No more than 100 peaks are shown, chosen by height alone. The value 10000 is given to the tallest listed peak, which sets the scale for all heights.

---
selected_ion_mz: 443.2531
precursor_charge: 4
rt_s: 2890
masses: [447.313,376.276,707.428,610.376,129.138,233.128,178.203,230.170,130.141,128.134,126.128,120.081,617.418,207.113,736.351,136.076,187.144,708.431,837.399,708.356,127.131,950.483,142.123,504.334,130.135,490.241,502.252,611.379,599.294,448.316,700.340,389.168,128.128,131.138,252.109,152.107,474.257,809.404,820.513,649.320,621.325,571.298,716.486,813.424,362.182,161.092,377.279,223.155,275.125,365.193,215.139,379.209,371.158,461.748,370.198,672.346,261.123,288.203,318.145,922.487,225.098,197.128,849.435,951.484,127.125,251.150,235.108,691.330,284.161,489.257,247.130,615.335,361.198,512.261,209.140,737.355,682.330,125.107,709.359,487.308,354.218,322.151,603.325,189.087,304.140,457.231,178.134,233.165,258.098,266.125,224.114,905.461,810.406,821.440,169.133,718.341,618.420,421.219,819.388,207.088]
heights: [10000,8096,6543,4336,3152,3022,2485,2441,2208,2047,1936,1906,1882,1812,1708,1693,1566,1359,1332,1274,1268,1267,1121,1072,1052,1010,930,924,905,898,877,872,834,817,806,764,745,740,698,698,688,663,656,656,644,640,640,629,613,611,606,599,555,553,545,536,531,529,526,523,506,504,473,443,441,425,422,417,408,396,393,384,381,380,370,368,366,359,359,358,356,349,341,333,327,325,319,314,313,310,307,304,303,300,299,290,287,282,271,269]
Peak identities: 120.081 imm(F), 126.128 tag reporter, 127.125 tag reporter, 127.131 tag reporter, 128.128 tag reporter, 128.134 tag reporter, 129.138 tag reporter, 130.135 tag reporter, 130.141 tag reporter, 131.138 tag reporter, 136.076 imm(Y), 161.092 int. TS-CO, 187.144 a2, 189.087 int. TS, 197.128 b2-H2O, 207.113 int. SF-CO, 215.139 b2, 223.155 int. HI-CO, 224.114 int. NH-CO, 230.170 intact tag, 233.128 int. PY-CO, 235.108 int. SF, 247.130 int. HH-CO, 251.150 int. HI, 252.109 int. NH, 261.123 int. PY, 275.125 int. HH, 284.161 b3-H2O, 354.218 y4++, 365.193 int. INH, 376.276 y1, 377.279 y1 isotope, 389.168 int. NHH, 447.313 y2, 448.316 y2 isotope, 502.252 int. INHH, 512.261 int. FINH, 610.376 y3, 611.379 y3 isotope, 707.428 y4, 708.431 y4 isotope, 813.424 b7, 820.513 y5, 922.487 a8, 950.483 b8, 951.484 b8 isotope
Proposed peptides:
* LTSFINHHIPYAK(+229.16)	99%
Elemental formula: C81[13C]4H129N20[15N]O20; Theoretical neutral mass: 1768.9827 Da; Precursor mass error: +0.3 ppm; Bonds covered: 7 of 12

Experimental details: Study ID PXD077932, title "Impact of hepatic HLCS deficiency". Sample organism: Mus musculus. Recorded for this sample: run type: fraction series; material: liver; genotype: Hlcs floxed; time: 24 h fasted; tmt mix: eGFP-injected control and iCre-injected Hlcs liver knockout; fraction: 9. The enzyme used for digestion was trypsin. Fragmentation by HCD; spectra measured on Orbitrap Fusion Lumos.